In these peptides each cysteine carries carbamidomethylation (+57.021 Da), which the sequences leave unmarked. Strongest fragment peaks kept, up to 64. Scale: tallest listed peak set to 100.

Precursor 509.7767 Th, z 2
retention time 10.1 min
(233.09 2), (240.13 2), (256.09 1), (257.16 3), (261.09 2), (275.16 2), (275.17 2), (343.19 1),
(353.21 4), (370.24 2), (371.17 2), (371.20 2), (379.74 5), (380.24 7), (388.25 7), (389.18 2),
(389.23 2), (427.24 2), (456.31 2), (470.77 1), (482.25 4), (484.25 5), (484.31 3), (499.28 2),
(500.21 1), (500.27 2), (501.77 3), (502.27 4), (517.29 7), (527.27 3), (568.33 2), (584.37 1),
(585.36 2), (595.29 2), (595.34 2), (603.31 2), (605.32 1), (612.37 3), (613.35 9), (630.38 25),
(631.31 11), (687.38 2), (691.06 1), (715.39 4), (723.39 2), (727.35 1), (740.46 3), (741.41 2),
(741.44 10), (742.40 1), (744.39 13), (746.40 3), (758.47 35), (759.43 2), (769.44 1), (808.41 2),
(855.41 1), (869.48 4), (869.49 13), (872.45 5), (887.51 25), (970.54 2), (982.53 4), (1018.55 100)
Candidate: MEKLELQK [0.99]
Chemical formula: C44H79N11O14S; Calculated monoisotopic mass: 1017.5529 Da; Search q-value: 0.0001; Stretches of unproven order: none
Identified fragments: 1018.55: prec, 758.47: y6, 887.51: y7, 630.38: y5, 869.49: y7-H2O, 744.39: b6, 631.31: b5, 741.44: y6-NH3, 613.35: y5-NH3, 388.25: y3, 517.29: y4, 379.74: y6++, 484.25: b4-H2O, 872.45: b7, 502.27: b4, 484.31: internal-KLEL, 740.46: y6-H2O, 612.37: y5-H2O, 500.27: y4-NH3, 275.17: y2, 603.31: a5, 499.28: y4-H2O, 389.18: b3, 233.09: a2, 261.09: b2, 371.17: b3-H2O

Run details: Protease: trypsin.